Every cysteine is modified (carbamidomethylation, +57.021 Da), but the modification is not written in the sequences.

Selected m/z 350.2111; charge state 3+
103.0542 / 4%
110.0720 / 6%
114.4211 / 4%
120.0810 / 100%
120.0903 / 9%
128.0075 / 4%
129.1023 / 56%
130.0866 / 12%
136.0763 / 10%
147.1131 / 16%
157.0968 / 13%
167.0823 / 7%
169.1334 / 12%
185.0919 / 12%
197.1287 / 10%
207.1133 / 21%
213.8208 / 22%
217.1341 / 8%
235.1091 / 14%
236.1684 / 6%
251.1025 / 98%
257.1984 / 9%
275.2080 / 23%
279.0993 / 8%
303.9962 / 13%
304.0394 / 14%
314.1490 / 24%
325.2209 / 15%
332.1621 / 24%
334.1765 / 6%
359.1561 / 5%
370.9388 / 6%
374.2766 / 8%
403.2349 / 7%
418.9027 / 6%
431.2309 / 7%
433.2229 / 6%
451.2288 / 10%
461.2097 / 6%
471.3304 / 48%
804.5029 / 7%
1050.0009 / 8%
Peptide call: FPSFVPVKK (99%)
PTMs: none
Calculated mass: 1047.6117 Da
Matched intensity: 63%
Cleavages seen: 6 of 8
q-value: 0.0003
From protein: Patatin family phospholipase (HCBAA847_0958, A0AAI8MME8)
Location: 132-140
Species: Helicobacter cinaedi
Precursor neutral mass: 1047.611 Da
Residues whose order the peaks leave open: F1-P2, F4-V5
Ion assignments:
147.11	y1+
275.21	y2+
374.28	y3+
471.33	y4+
236.17	y4++
804.50	y7+
332.16	b3+
129.10	y1-H2O+
130.09	y1-NH3+
257.20	y2-H2O+
314.15	b3-H2O+
217.13	a2+
157.10	internal-PS-CO
167.08	internal-PS-H2O
169.13	internal-VP-CO
185.09	internal-PS
197.13	internal-VP
207.11	internal-SF-CO
235.11	internal-SF
334.18	internal-SFV
431.23	internal-PSFV
120.08	immonium F

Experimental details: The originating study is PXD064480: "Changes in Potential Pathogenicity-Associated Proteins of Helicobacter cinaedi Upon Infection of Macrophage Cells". The origin of the sample is Helicobacter cinaedi CCUG 18818 = ATCC BAA-847. Sample conditions: strain: ATCC BAA-847. Proteolysis: trypsin. The spectra were recorded on Q Exactive HF.